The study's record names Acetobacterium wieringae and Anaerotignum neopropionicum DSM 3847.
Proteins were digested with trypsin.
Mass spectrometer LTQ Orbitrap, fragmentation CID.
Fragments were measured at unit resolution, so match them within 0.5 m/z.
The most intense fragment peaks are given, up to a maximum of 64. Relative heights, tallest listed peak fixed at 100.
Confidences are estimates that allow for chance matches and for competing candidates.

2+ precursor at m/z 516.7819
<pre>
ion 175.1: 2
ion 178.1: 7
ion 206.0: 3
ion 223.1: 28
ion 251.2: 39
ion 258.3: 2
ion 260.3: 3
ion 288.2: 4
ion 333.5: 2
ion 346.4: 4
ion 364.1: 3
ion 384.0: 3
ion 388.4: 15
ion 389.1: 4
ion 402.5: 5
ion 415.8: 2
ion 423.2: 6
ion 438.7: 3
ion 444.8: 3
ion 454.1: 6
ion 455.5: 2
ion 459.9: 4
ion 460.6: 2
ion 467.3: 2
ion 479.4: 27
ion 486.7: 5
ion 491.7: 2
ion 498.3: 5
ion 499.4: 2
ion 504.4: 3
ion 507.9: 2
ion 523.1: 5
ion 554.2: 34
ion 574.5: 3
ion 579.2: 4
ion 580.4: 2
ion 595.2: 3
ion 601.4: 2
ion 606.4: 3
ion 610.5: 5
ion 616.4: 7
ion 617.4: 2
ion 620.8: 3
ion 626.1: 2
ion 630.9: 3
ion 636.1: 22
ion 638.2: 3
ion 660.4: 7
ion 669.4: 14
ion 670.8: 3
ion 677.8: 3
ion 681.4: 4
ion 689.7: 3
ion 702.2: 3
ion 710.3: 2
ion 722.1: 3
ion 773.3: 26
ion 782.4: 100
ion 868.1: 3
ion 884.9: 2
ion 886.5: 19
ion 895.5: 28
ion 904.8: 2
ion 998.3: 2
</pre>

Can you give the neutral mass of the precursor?
The calculation (m/z − 1.00728) × 2 returns 1031.549 Da.

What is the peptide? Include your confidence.
HILDMYIK, secure

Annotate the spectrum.
260.3 = y2, 423.2 = y3, 554.2 = y4, 669.4 = y5, 782.4 = y6, 895.5 = y7, 251.2 = b2, 479.4 = b4, 610.5 = b5, 773.3 = b6, 886.5 = b7, 223.1 = a2

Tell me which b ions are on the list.
b2, b4, b5, b6 and b7.